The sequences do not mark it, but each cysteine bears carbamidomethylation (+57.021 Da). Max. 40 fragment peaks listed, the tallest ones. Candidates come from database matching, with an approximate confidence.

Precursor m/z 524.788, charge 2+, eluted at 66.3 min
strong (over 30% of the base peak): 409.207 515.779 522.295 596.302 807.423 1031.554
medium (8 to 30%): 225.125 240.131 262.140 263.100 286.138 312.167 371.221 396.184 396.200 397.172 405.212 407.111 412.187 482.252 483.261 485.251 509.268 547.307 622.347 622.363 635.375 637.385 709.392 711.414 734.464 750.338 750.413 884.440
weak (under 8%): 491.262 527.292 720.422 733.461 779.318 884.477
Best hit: QLGDILFDK, probability 0.99
Formula: C48H77N11O15
Intensity explained: 50%
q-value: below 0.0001
Protein's organism: Flavobacterium johnsoniae
Observed mass: 1047.561 Da
Fragment matches:
- y_7, 807.423
- p-18^2, 515.779
- y_3, 409.207
- y_4, 522.295
- y_6, 750.413
- b_4-17, 397.172
- y_5, 635.375
- b_8-18, 884.440
- y_2, 262.140
- b_2-17, 225.125
- b_4-18, 396.184
- b_5-18, 509.268
- b_6-18, 622.363
- internal-LGD, 286.138
- b_5, 527.292

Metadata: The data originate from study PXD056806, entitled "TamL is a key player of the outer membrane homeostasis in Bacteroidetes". The material is from Flavobacterium johnsoniae. Sample details: medium: CYE medium. Digestion was done with trypsin. MS/MS acquired on timsTOF Pro.